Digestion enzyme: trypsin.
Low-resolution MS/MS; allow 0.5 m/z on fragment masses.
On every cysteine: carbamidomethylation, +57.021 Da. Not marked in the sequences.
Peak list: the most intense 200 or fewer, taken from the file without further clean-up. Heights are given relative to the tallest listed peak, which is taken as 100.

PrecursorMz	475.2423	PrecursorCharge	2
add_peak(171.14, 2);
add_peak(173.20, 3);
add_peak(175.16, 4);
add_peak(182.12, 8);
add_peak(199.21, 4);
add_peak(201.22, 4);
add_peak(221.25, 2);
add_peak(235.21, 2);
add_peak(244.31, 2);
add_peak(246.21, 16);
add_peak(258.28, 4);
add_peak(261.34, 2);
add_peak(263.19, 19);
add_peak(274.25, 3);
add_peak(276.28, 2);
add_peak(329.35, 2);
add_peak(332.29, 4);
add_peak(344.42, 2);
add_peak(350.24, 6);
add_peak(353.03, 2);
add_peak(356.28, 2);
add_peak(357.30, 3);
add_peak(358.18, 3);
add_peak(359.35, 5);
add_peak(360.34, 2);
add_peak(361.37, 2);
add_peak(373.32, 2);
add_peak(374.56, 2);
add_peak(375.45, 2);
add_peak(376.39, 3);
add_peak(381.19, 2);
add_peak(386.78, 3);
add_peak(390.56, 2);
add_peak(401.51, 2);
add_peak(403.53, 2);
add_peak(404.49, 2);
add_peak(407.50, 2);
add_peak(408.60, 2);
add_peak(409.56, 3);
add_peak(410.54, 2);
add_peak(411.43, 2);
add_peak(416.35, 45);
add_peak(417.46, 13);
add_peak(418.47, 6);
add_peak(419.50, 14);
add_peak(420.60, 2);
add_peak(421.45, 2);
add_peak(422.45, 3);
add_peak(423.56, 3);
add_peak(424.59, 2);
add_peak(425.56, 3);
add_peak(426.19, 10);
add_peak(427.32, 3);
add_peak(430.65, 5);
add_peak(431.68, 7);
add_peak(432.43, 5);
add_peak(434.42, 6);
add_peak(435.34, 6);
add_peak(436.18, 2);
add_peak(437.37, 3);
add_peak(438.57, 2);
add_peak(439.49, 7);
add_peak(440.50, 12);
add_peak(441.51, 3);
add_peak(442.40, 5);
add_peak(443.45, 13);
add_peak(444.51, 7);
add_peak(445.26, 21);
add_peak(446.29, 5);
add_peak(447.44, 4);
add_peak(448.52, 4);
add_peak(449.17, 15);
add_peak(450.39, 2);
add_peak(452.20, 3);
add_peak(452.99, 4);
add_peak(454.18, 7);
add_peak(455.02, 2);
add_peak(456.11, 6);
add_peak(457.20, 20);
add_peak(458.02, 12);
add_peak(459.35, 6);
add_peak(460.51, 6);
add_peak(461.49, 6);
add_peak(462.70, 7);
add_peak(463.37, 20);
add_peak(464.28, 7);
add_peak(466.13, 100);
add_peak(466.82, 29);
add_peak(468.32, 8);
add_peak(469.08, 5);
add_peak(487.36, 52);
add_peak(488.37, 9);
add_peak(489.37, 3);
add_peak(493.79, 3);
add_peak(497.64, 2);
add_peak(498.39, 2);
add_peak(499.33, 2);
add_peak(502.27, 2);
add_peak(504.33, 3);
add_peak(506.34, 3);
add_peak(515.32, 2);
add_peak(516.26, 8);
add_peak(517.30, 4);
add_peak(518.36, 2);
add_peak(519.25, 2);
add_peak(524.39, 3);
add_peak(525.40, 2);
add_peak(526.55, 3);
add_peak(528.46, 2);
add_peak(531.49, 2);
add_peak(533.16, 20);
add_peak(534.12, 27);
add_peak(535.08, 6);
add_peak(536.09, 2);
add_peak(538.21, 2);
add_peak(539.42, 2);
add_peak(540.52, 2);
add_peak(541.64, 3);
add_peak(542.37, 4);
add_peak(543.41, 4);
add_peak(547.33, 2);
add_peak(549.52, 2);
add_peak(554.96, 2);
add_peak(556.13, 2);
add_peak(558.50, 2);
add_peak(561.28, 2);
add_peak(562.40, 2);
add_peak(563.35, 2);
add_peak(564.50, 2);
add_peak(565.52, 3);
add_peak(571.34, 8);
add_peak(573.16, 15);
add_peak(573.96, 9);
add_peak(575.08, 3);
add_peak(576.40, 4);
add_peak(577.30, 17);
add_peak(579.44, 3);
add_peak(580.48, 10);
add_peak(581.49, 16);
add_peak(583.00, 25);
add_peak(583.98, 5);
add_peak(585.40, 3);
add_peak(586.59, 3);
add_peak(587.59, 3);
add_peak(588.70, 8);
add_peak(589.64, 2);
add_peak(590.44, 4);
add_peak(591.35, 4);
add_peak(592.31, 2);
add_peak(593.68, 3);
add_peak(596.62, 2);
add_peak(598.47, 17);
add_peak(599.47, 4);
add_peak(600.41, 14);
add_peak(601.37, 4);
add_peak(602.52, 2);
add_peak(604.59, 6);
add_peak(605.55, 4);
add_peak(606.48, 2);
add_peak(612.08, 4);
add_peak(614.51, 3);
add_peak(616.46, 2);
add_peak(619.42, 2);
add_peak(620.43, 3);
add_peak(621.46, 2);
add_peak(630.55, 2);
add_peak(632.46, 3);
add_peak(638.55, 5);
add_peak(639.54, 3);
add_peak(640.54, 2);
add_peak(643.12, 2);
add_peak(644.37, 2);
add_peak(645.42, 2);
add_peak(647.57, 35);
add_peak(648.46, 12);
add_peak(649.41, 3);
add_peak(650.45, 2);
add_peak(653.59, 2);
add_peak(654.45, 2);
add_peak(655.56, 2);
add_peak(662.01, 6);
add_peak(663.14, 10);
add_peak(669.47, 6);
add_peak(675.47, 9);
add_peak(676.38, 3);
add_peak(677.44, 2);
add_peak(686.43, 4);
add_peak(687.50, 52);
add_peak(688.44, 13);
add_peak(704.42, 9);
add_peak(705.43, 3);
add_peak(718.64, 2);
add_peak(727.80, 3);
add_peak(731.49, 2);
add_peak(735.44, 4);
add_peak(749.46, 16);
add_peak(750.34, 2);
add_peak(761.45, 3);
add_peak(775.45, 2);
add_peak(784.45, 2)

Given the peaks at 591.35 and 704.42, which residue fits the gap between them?
With a residue mass of 113.08, leucine or isoleucine (L/I) matches the gap of 113.07.

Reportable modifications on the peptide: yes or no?
Yes. To report: oxidation on M2.

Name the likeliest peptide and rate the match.
DM(ox)SLAGLAR
Match probability: 0.99

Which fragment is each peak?
175.16 y1+, 246.21 y2+, 359.35 y3+, 416.35 y4+, 487.36 y5+, 600.41 y6+, 687.50 y7+, 263.19 b2+, 463.37 b4+, 591.35 b6+, 704.42 b7+, 775.45 b8+, 445.26 b4-H2O+, 516.26 b5-H2O+, 686.43 b7-H2O+, 466.13 precursor-H2O++, 417.46 y4+ isotope, 446.29 b4-H2O+ isotope, 464.28 b4+ isotope, 488.37 y5+ isotope, 517.30 b5-H2O+ isotope, 592.31 b6+ isotope, 601.37 y6+ isotope, 688.44 y7+ isotope, 705.43 b7+ isotope

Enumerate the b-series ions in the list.
b2, b4, b6, b7 and b8.

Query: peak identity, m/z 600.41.
Peak m/z 600.41 -> y6+: the last 6 residues (LAGLAR), charge 1+.

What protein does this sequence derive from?
Trifunctional enzyme subunit alpha, mitochondrial (CGI_10023439, K1QSX8), residues 1767 to 1775; it is shared, with other genes numbering 4.

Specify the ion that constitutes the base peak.
m/z 466.13, ion precursor-H2O++, the whole peptide after loss of water.